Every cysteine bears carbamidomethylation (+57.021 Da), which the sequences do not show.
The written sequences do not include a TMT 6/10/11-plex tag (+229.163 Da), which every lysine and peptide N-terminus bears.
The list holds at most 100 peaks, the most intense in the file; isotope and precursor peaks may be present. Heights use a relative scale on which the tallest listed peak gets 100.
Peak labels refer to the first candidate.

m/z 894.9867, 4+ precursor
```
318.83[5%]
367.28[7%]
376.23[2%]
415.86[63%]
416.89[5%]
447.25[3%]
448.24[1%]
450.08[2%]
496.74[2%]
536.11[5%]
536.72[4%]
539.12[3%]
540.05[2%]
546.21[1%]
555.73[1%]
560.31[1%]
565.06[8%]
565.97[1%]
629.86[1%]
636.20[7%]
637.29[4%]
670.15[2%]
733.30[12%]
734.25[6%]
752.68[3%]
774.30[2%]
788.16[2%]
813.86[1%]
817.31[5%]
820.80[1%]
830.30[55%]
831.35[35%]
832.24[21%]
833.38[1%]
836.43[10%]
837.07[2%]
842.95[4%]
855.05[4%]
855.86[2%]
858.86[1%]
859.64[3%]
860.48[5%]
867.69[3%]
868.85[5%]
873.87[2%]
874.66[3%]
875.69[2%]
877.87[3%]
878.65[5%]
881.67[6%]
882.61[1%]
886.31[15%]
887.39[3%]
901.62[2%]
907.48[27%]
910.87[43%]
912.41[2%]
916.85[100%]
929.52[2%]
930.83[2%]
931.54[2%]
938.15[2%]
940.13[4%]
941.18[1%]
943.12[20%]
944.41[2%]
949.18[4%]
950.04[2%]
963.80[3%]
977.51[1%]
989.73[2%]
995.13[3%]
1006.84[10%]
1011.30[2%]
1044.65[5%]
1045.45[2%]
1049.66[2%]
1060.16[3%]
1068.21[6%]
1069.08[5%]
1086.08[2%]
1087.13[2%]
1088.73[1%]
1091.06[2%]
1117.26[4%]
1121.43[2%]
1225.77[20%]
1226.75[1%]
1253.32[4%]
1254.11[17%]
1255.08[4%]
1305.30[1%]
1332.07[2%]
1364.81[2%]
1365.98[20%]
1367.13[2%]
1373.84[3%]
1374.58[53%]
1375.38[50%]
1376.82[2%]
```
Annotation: y1 376.23, y2 539.12, y3 636.20, y4 733.30, y5 830.30, y5++ 415.86, b14++ 995.13, b16++ 1117.26, b19++ 1254.11, b19+++ 836.43, b22++ 1374.58, b23-H2O+++ or b23-NH3+++ 943.12, y3 isotope 637.29, y4 isotope 734.25, y5 isotope 831.35
Match: HTEAPLLVVDKPVMEDSEGPGSPPPYK 99%
Calculated monoisotopic mass: 3575.9154 Da | Backbone bonds with an ion: 8 of 26 | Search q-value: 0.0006 | Protein match: Inactive tyrosine-protein kinase 7 (Ptk7, Q8BKG3) | Position in protein: 666-692 | Organism: Mus musculus | Precursor neutral mass: 3575.918 Da | Residues whose order the peaks leave open: H1-M14, E15-D16, S17-G19, P20-S22

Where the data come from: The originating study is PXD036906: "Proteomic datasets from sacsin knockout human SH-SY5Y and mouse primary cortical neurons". Sample: Mus musculus. Proteins were proteolysed with trypsin. Note that fragmentation was by CID. The fragment scans are low resolution (about ±0.5 m/z).